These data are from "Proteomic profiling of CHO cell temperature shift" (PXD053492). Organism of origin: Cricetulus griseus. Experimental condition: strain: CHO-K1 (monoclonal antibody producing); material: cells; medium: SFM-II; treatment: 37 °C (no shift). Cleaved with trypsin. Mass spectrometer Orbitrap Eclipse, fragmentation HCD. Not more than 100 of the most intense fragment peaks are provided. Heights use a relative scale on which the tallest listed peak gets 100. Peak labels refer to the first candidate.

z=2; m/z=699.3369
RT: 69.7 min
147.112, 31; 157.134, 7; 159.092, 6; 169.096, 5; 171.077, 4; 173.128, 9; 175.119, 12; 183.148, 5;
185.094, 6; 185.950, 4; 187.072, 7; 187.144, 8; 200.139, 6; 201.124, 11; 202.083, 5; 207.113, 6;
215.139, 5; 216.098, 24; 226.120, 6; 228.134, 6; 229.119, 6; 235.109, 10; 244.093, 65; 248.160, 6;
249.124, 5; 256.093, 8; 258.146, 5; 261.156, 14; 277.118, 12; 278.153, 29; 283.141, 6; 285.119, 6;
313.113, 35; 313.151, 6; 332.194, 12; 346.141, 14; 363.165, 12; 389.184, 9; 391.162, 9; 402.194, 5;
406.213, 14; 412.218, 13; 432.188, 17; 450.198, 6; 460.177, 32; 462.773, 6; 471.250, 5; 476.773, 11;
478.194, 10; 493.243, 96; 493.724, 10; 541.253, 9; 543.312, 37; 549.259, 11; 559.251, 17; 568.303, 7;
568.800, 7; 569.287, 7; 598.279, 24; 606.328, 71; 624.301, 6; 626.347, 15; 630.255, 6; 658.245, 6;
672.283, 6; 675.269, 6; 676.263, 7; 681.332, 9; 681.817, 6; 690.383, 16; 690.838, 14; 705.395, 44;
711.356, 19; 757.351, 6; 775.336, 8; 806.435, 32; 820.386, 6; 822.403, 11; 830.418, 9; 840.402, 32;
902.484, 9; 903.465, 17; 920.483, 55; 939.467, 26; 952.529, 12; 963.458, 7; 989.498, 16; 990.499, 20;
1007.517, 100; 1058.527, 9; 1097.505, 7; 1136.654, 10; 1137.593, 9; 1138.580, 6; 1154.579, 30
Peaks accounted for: 147.11 = y1, 278.15 = y2, 406.21 = y3, 493.24 = y4, 606.33 = y5, 705.40 = y6, 806.44 = y7, 920.48 = y8, 1007.52 = y9, 1154.58 = y10, 244.09 = b3, 391.16 = b4, 478.19 = b5, 389.18 = y3-NH3, 902.48 = y8-H2O, 903.47 = y8-NH3, 989.50 = y9-H2O, 990.50 = y9-NH3, 569.29 = y10-NH3++, 460.18 = b5-H2O, 675.27 = b7-H2O, 676.26 = b7-NH3, 216.10 = a3, 363.17 = a4, 450.20 = a5, 173.13 = internal TV-CO, 187.07 = internal GE, 201.12 = internal TV, 202.08 = internal SN, 207.11 = internal FS-CO, 235.11 = internal FS, 249.12 = internal EF-CO, 277.12 = internal EF
Possible identities:
1. GGEFSNTVISQMK, probability 99%
PTMs: none; Calculated mass: 1396.6657 Da; Cleavages seen: 10 of 12; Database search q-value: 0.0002; Peptide ends: one end was not made by the enzyme; Residues the ladder does not order: G1-E3